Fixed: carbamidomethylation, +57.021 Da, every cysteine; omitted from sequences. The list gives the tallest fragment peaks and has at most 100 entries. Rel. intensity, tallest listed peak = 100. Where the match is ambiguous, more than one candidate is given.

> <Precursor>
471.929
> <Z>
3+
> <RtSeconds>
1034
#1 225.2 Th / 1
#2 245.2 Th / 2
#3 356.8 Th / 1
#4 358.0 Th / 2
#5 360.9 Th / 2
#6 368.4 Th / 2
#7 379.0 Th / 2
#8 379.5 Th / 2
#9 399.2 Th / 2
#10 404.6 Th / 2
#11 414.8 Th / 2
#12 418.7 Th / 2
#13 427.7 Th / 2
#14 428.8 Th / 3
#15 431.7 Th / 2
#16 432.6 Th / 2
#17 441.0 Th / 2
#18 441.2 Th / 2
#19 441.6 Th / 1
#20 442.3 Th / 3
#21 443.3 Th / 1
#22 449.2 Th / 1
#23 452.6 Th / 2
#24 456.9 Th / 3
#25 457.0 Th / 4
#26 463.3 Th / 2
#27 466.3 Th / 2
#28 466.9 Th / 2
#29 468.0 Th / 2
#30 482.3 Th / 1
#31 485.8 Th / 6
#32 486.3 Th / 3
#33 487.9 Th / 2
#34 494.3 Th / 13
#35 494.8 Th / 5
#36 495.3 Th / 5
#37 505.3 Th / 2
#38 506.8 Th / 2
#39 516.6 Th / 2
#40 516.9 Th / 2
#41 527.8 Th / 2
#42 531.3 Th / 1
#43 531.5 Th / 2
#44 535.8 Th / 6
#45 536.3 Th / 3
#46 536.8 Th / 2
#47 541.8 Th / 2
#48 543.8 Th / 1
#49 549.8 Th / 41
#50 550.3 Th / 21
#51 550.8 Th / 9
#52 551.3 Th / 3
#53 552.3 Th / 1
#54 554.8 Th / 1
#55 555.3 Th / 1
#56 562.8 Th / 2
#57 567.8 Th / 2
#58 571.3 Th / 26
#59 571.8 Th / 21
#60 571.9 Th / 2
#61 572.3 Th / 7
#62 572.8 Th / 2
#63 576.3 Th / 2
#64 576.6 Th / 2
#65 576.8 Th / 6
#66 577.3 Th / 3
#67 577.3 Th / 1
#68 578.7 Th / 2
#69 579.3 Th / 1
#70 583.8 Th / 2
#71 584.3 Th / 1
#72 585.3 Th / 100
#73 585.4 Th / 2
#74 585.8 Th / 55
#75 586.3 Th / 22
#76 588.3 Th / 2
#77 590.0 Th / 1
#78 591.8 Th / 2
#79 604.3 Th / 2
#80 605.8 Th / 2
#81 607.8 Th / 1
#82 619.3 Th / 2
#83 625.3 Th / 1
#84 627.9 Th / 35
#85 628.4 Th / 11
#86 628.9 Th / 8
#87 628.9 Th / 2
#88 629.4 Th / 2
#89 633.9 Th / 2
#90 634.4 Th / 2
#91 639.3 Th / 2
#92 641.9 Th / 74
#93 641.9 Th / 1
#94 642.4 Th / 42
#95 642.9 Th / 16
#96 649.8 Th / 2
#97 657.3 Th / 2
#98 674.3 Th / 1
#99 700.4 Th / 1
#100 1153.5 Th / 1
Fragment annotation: 245.2 [y2], 442.3 [b4], 571.3 [b5], 428.8 [b7 2+], 485.8 [b8 2+], 549.8 [b9 2+], 585.3 [b10 2+], 641.9 [b11 2+]
Sequence: RLTAEERNQAIL
Assignment confidence: very strong, 99%
Mods: none
Calculated monoisotopic mass: 1412.7736 Da
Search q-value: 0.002
Protein: Pterin-4-alpha-carbinolamine dehydratase 2 (PCBD2, Q9H0N5)
Taxon: Homo sapiens
Measured neutral mass: 1412.765 Da
Termini: one end was not made by the enzyme
Order not shown by the fragments: R1-A4, E6-R7

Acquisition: This one is from Homo sapiens. Proteogenomic atlas of the healthy human neural retina, combining long-read RNA sequencing, whole-genome sequencing and shotgun proteomics to find novel transcript and protein isoforms. Neural retina from three donors without visual impairment was digested with several proteases to maximise coverage and searched against a custom database of predicted novel open reading frames. Sample conditions: material: neural retina; clinical group: healthy (no visual impairment). The peptides come from proteins digested with chymotrypsin. Acquired on timsTOF Pro 2. Expect fragment mass errors of up to 0.5 m/z.